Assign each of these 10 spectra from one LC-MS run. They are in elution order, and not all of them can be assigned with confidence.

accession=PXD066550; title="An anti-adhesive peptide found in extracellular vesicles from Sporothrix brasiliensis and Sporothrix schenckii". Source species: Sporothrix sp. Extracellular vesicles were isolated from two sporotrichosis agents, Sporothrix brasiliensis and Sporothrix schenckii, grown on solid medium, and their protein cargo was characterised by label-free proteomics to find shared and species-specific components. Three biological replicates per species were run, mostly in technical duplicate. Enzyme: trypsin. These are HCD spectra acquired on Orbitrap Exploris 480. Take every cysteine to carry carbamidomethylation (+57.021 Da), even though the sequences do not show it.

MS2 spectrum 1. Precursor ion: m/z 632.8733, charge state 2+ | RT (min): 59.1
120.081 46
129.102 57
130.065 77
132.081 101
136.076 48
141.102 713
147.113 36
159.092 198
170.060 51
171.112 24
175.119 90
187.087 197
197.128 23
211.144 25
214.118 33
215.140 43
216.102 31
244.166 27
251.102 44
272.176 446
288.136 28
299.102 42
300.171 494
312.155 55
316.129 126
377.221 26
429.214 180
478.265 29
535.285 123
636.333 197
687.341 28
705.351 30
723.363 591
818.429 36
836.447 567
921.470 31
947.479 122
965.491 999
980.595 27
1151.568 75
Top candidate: GGVAGGSILHGVLK
Reliability: 0.60
Assignments:
147.113	y1
980.595	y10
214.118	b3
129.102	y1-H2O
Probable second peptide in the scan: LWELSTGTTTR, charge 2, m/z 632.83; its peaks: y1 175.119, b2 300.171, b3 429.214, y4 478.265, y5 535.285, y6 636.333, y7 723.363, y8 836.447, y9 965.491, y10 1151.568

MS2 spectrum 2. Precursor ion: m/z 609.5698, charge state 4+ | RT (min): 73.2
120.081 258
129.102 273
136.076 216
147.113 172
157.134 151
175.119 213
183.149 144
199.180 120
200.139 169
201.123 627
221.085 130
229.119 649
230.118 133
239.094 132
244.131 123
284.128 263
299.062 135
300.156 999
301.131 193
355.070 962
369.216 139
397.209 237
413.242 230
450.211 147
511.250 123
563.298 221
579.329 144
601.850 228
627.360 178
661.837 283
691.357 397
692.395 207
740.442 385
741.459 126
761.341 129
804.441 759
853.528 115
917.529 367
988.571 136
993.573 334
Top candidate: DKGGLNITNTVPLTHIDNDEIR
Reliability: 0.60
Assignments:
175.119	y1
761.341	y6
661.837	y11++
244.131	b2
284.128	b3-NH3

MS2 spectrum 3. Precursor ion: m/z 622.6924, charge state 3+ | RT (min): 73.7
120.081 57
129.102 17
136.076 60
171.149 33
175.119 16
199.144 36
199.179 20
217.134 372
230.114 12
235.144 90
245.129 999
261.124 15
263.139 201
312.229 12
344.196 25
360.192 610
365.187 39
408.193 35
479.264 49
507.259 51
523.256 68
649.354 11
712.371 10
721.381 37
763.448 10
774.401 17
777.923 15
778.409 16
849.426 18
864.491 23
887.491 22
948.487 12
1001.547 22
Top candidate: VVIIGSGPAAHTAAIYLGR
Reliability: 0.90
Assignments:
175.119	y1
763.448	y7
864.491	y8
1001.547	y9
649.354	y13++
721.381	y15++
777.923	y16++
199.144	b2
312.229	b3
712.371	y15-H2O++
171.149	a2
136.076	imm(Y)

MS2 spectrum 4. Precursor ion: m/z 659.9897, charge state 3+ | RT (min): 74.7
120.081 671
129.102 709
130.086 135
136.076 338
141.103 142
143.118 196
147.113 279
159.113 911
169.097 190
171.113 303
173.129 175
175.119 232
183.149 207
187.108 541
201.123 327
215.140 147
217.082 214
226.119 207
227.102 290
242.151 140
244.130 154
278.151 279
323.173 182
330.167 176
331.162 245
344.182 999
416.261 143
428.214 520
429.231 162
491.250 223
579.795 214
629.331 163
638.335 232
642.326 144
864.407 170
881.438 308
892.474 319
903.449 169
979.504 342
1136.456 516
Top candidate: SVVTLDVKPWDDETDMK
Reliability: 0.90
Assignments:
147.113	y1
278.151	y2
1136.456	y9
187.108	b2
129.102	y1-H2O
130.086	y1-NH3
169.097	b2-H2O
159.113	a2
330.167	int TLD
429.231	int VTLD

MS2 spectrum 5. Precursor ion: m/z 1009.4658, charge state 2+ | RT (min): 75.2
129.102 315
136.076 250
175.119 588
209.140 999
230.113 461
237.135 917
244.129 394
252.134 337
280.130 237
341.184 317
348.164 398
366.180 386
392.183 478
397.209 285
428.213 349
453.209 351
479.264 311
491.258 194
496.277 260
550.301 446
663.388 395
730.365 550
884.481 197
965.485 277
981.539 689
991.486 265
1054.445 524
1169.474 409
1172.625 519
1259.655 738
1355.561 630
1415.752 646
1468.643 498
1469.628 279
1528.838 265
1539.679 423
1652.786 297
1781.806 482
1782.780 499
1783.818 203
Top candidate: HVELALWDTAGQEDYDR
Reliability: 0.99
Assignments:
175.119	y1
453.209	y3
1054.445	y9
1169.474	y10
1355.561	y11
1468.643	y12
1539.679	y13
1652.786	y14
1781.806	y15
237.135	b2
366.180	b3
479.264	b4
550.301	b5
663.388	b6
348.164	b3-H2O
209.140	a2
230.113	int TAG
136.076	imm(Y)

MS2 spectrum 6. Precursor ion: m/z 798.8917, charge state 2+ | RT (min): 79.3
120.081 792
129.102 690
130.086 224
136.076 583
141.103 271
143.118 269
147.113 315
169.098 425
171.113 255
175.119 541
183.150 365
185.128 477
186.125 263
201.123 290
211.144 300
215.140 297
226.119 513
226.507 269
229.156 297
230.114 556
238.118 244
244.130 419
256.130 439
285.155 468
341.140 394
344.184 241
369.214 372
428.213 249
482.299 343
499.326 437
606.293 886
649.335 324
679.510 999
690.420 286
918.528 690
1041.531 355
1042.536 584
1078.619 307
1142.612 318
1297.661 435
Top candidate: GLNVYAEMLPCTTK
Reliability: 0.90
Assignments:
147.113	y1
606.293	y5
171.113	b2
285.155	b3
129.102	y1-H2O
130.086	y1-NH3
143.118	a2
136.076	imm(Y)

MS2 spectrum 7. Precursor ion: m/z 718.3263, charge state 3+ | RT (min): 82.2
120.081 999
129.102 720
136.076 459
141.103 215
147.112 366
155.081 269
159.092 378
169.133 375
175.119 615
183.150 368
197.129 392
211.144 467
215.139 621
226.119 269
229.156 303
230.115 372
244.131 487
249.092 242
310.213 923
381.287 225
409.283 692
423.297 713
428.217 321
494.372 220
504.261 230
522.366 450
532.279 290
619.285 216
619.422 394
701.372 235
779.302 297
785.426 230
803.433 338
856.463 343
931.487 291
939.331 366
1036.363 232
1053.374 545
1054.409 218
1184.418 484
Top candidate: M(ox)TLGLPVGAIMNCCDNSGAR
Reliability: 0.99
Assignments:
175.119	y1
504.261	y5
619.285	y6
779.302	y7
939.331	y8
1053.374	y9
1184.418	y10
249.092	b2
532.279	b5
785.426	b8
856.463	b9
1036.363	y9-NH3
310.213	int LPV

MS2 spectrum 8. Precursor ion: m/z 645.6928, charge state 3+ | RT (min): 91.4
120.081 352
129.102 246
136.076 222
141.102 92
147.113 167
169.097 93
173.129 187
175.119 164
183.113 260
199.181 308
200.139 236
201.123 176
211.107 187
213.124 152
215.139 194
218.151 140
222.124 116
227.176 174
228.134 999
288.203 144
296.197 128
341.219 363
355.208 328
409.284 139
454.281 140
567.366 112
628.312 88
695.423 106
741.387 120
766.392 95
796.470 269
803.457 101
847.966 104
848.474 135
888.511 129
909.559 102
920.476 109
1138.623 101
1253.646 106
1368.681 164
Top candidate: LNLILDDGGDLTQLVHAK
Reliability: 0.99
Assignments:
147.113	y1
218.151	y2
355.208	y3
454.281	y4
567.366	y5
695.423	y6
796.470	y7
909.559	y8
1138.623	y11
1253.646	y12
741.387	y14++
228.134	b2
341.219	b3
129.102	y1-H2O
201.123	y2-NH3
211.107	b2-NH3
200.139	a2
199.181	int LI-CO
215.139	int LT
227.176	int LI

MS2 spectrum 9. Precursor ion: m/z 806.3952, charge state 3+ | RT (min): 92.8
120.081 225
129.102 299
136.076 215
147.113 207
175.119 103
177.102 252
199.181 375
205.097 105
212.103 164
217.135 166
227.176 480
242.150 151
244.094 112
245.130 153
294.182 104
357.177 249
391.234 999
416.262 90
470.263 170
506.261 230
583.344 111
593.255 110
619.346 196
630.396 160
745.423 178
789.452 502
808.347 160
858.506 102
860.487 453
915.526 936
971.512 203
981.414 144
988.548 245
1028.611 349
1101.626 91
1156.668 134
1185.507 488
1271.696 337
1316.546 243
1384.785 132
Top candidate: GFDSSKGEYVDMIQAGILDPFK
Reliability: 0.99
Assignments:
147.113	y1
294.182	y2
391.234	y3
506.261	y4
619.346	y5
789.452	y7
860.487	y8
988.548	y9
1101.626	y10
205.097	b2
808.347	b8
1185.507	b11
593.255	b11++
1316.546	b12
129.102	y1-H2O
971.512	y9-NH3
177.102	a2
199.181	int IL-CO
217.135	int MI-CO
227.176	int IL
242.150	int IQ
245.130	int MI
120.081	imm(F)
136.076	imm(Y)

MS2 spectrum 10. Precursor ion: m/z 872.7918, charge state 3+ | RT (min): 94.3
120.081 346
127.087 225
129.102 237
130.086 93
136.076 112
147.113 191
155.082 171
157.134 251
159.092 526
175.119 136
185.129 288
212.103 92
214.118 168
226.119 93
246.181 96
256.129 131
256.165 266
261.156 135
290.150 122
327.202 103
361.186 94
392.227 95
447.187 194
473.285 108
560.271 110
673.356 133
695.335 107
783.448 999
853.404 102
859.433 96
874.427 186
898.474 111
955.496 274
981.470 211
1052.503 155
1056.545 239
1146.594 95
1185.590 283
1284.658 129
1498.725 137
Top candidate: ALAFAPYADLLWVETGDPNVQVAR
Reliability: 0.90
Assignments:
175.119	y1
473.285	y4
783.448	y7
392.227	y7++
898.474	y8
955.496	y9
1056.545	y10
1185.590	y11
1284.658	y12
185.129	b2
256.165	b3
157.134	a2
212.103	int PN
214.118	int NV
290.150	int AFA
327.202	int VQV
447.187	int PYAD
560.271	int PYADL
673.356	int PYADLL
120.081	imm(F)
136.076	imm(Y)
159.092	imm(W)
Probable second peptide in the scan: GPTANVDAVIGHDGFLAGASAGYDVNK, charge 3, m/z 872.76; its peaks: y1 147.113, b2 155.082, b3 256.129, y2 261.156, y6 695.335, y8 853.404, y10 981.470, y11 1052.503